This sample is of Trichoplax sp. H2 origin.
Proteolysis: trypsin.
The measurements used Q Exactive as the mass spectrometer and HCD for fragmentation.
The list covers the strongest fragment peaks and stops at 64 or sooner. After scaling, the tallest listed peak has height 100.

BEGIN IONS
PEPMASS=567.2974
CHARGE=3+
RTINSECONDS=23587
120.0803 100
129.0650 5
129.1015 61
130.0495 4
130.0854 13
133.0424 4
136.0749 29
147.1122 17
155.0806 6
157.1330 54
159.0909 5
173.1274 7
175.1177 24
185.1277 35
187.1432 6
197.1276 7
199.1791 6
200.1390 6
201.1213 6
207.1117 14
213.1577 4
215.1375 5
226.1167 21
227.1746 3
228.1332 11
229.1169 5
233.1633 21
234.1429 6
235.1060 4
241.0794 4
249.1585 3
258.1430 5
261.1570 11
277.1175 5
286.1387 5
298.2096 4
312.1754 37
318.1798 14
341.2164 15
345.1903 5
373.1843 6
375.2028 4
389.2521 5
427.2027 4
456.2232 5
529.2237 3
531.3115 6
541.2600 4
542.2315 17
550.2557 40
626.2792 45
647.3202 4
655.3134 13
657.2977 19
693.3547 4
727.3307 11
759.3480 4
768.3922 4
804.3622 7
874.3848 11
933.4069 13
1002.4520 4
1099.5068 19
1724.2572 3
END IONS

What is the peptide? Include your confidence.
AIIFGVPGAFTPGC[+57.0215]HR
Confidence: firm

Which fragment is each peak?
120.0803: imm(F) | 157.1330: a2 | 626.2792: y5 | 550.2557: y10^2 | 312.1754: y2 | 185.1277: b2 | 175.1177: y1 | 233.1633: int(IF-CO) | 226.1167: int(PGA) | 1099.5068: y10 | 318.1798: int(IFG) | 261.1570: int(IF) | 727.3307: y6 | 874.3848: y7 | 197.1276: int(VP) | 373.1843: int(PGAF) | 199.1791: int(II-CO) | 155.0806: int(PG) | 129.0650: int(GA) | 298.2096: b3 | 1002.4520: y9 | 133.0424: imm(C(cam)) | 227.1746: int(II) | 529.2237: y4

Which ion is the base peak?
m/z 120.0803 is labelled imm(F), which refers to the immonium ion of phenylalanine.

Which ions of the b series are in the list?
b2 and b3.